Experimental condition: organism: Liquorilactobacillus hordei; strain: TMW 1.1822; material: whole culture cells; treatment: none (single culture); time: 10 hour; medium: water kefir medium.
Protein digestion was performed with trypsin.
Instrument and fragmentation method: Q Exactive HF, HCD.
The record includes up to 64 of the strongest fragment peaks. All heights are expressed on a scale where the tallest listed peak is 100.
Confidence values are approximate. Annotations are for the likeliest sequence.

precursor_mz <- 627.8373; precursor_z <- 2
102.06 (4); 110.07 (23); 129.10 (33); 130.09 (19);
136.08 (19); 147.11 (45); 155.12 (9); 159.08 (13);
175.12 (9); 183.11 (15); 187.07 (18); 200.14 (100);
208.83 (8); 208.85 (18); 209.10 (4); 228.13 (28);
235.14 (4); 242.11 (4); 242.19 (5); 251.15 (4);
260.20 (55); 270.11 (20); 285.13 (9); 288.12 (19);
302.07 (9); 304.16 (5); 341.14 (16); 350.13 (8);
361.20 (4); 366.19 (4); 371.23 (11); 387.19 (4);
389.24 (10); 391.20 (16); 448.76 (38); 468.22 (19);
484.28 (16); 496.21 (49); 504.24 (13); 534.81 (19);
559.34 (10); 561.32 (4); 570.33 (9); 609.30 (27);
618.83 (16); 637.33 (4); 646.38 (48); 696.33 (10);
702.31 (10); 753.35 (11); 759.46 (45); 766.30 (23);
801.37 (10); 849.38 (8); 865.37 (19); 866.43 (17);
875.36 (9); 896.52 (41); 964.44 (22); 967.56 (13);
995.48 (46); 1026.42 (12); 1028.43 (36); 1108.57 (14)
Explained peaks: 147.11 y(1) +K, 260.20 y(2) +L, 389.24 y(3) +E, 559.34 y(5) +GI, 646.38 y(6) +S, 759.46 y(7) +I, 896.52 y(8) +H, 448.76 y(8)^2, 967.56 y(9) +A, 484.28 y(9)^2, 534.81 y(10)^2 +T, 570.33 y(11)^2 +A, 187.07 b(2) +DA, 288.12 b(3) +T, 496.21 b(5) +AH, 609.30 b(6) +I, 696.33 b(7) +S, 753.35 b(8) +G, 866.43 b(9) +I, 995.48 b(10) +E, 1108.57 b(11) +L, 129.10 y(1)-H2O, 130.09 y(1)-NH3, 242.19 y(2)-H2O, 371.23 y(3)-H2O, 561.32 y(11)-H2O^2, 270.11 b(3)-H2O, 341.14 b(4)-H2O, 159.08 a(2), 468.22 a(5), 618.83 prec-H2O^2, 209.10 internal-AH, 251.15 internal-HI, 387.19 internal-SGIE, 102.06 immonium E, 110.07 immonium H
Assignment: DATAHISGIELK (99%)
Formula: C54H91N15O19 | Error: -1.2 ppm | Matched intensity: 64% | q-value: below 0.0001 | Precursor neutral mass: 1253.660 Da